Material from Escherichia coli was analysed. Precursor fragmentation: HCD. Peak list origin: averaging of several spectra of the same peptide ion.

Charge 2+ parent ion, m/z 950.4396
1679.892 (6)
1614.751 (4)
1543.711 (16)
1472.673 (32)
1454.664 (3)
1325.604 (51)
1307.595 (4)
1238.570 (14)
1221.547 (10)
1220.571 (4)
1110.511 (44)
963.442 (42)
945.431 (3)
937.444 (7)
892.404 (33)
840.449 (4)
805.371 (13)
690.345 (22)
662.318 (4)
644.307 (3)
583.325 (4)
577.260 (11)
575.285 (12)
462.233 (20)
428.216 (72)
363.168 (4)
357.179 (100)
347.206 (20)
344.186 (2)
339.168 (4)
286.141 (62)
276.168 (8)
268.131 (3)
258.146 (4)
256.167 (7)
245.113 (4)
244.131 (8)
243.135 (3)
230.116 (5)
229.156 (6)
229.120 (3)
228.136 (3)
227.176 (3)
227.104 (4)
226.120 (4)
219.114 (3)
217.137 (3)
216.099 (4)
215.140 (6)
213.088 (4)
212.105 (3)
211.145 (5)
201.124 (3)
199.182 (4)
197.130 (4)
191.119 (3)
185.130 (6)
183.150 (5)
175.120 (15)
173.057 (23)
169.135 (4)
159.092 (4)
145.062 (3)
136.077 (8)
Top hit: [Carbamyl]-ELAAFSQFASDLDDATR [99%]
PTMs: carbamylation on the N-terminus | Formula: C81H122N22O31 | Bond coverage: 16 of 16 | Protein: ATP synthase subunit alpha (atpA, P0ABB0) | Protein positions: 402-418
Interpreted peaks: 357.179 = b3; 428.216 = b4; 286.141 = b2; 1325.604 = y12; 1110.511 = y10; 963.442 = y9; 892.404 = y8; 1472.673 = y13; 173.057 = b1; 690.345 = y6; 347.206 = y3; 462.233 = y4; 1543.711 = y14; 175.120 = y1; 1238.570 = y11; 805.371 = y7; 575.285 = b5; 577.260 = y5; 1221.547 = y11-NH3; 276.168 = y2; 256.167 = internal-LAA; 937.444 = b8; 185.130 = internal-LA; 1307.595 = y12-H2O; 339.168 = b3-H2O; 258.146 = a2; 1220.571 = y11-H2O; 662.318 = b6; 363.168 = internal-FSQ; 216.099 = internal-SQ; 1614.751 = y15; 1454.664 = y13-H2O; 219.114 = internal-AF; 201.124 = internal-DL-CO; 229.120 = internal-DL; 945.431 = y9-H2O; 145.062 = a1; 268.131 = b2-H2O; 644.307 = b6-H2O; 191.119 = internal-AF-CO